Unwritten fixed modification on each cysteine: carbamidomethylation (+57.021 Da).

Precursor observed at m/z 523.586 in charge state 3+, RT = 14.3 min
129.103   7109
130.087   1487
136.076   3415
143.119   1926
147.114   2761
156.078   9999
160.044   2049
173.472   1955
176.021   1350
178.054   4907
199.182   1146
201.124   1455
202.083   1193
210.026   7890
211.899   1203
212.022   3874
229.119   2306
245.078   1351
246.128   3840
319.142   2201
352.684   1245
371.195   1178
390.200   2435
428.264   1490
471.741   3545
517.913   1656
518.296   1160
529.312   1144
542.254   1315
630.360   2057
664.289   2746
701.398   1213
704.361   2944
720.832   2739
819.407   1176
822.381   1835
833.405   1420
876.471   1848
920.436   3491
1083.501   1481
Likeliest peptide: KLDEYSEGEKGGEK
Probability: 0.99
Calculated monoisotopic mass: 1567.7366 Da
Bond coverage: 9 of 13
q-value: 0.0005
Source protein: Adenylosuccinate synthetase (purA, Q1PYE7)
Location: 113-126
Protein's organism: Kuenenia stuttgartiensis
Observed mass: 1567.736 Da
Order taken from the database: D3-E4, G8-E9, G11-E13
Annotation:
129.103   7109 y1-18
130.087   1487 y1-17
136.076   3415 imm. Y
143.119   1926 ?
147.114   2761 y1
156.078   9999 ?
160.044   2049 ?
173.472   1955 ?
176.021   1350 ?
178.054   4907 ?
199.182   1146 ?
201.124   1455 ?
202.083   1193 ?
210.026   7890 ?
211.899   1203 ?
212.022   3874 ?
229.119   2306 ?
245.078   1351 ?
246.128   3840 ?
319.142   2201 ?
352.684   1245 y7^2+
371.195   1178 ?
390.200   2435 y4
428.264   1490 ?
471.741   3545 ?
517.913   1656 precursor-17^3+
518.296   1160 y5
529.312   1144 ?
542.254   1315 y10^2+
630.360   2057 ?
664.289   2746 y12^2+
701.398   1213 ?
704.361   2944 y7
720.832   2739 y13^2+
819.407   1176 ?
822.381   1835 ?
833.405   1420 y8
876.471   1848 ?
920.436   3491 y9
1083.501   1481 y10

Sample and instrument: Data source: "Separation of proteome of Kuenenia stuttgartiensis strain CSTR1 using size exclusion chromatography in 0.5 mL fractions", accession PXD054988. The biological source of the sample is Candidatus Kuenenia stuttgartensis. Sample conditions: run type: fraction series; strain: CSTR1; material: cell extract; extract: size exclusion fraction F17 (0.5 mL); fraction: F17. enzyme=trypsin. Fragmentation: HCD; instrument: Orbitrap Fusion.